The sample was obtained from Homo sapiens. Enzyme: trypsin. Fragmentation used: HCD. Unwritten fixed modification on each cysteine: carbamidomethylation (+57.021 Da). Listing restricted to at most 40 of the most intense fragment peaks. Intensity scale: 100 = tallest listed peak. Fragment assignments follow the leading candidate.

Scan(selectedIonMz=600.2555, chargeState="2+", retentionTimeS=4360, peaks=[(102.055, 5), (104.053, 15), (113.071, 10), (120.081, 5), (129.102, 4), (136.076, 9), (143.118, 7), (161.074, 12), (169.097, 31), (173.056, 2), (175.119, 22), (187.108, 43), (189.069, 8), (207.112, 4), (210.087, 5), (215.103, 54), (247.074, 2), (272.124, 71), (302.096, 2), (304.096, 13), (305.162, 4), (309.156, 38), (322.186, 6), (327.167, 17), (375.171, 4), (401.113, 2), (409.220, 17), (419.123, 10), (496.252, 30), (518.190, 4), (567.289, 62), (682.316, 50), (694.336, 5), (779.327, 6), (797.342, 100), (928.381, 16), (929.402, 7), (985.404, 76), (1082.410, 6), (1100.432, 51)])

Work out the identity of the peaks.
175.12 y1, 322.19 y2, 409.22 y3, 496.25 y4, 567.29 y5, 682.32 y6, 797.34 y7, 928.38 y8, 985.40 y9, 1100.43 y10, 215.10 b2, 272.12 b3, 518.19 b5, 305.16 y2-NH3, 779.33 y7-H2O, 187.11 a2, 161.07 int(GM-CO), 173.06 int(DG), 189.07 int(GM), 247.07 int(MD), 302.10 int(DDA), 304.10 int(DGM), 419.12 int(DGMD), 104.05 immonium M, 120.08 immonium F

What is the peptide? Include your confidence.
VDGMDDASSFR, 0.99

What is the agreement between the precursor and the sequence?
Expected m/z 600.2535; deviation +3.3 ppm.